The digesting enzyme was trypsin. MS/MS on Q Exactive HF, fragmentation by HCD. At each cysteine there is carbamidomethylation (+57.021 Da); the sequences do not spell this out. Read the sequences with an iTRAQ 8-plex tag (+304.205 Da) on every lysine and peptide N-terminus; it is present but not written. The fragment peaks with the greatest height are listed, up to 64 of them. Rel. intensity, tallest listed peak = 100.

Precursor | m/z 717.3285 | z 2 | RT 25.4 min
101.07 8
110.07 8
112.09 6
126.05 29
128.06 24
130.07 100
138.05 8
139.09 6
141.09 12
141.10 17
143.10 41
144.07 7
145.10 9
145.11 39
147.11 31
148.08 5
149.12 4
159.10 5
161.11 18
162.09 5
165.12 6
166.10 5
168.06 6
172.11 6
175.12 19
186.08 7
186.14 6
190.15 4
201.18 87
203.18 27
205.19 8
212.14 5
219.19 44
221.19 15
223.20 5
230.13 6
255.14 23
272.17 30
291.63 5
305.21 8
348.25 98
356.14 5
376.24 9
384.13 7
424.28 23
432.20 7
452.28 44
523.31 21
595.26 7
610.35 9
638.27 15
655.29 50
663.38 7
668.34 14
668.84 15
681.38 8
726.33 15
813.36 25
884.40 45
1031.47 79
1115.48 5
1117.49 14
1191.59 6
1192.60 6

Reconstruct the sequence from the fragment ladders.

For the precursor at m/z 717.3285 in charge state 2+, the neutral mass is 1432.642 Da.

The y series goes from the C-terminus, and its starting value is water plus a proton (19.018):
y1 175.12: +156.10 = R
y2 272.17: +97.05 = P
y3 432.20: +160.03 = C(+57.02)
Going from the last y ion to the whole peptide (MH+): 1001.45 = an unread stretch

The b series is read from the N-terminus and starts from a proton (1.007):
b1 452.28: +451.27 = F with the terminal +304.21
b2 523.31: +71.03 = A
b3 610.35: +87.04 = S
b4 681.38: +71.03 = A

Joining the ladders at b 681.38 and y 432.20: 321.08 = an unread stretch

What the steps support is FASA<321.08>CPR; they leave the rest open.

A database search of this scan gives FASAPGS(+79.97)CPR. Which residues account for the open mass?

- PGS(+79.97): calculated 321.073, observed 321.08
Calculated mass 1432.648 Da; observed 1432.642 Da.

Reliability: almost certain, 99%
Matched peaks: 175.12 -> y1, 272.17 -> y2, 432.20 -> y3, 452.28 -> b1, 523.31 -> b2, 610.35 -> b3, 681.38 -> b4, 255.14 -> y2-NH3, 655.29 -> y6-H3PO4, 726.33 -> y7-H3PO4, 813.36 -> y8-H3PO4, 884.40 -> y9-H3PO4, 663.38 -> b4-H2O, 424.28 -> a1, 668.34 -> precursor-H3PO4 2+, 112.09 -> R-NH3 immonium, 305.21 -> intact tag, 668.84 -> precursor-H3PO4 2+ iso1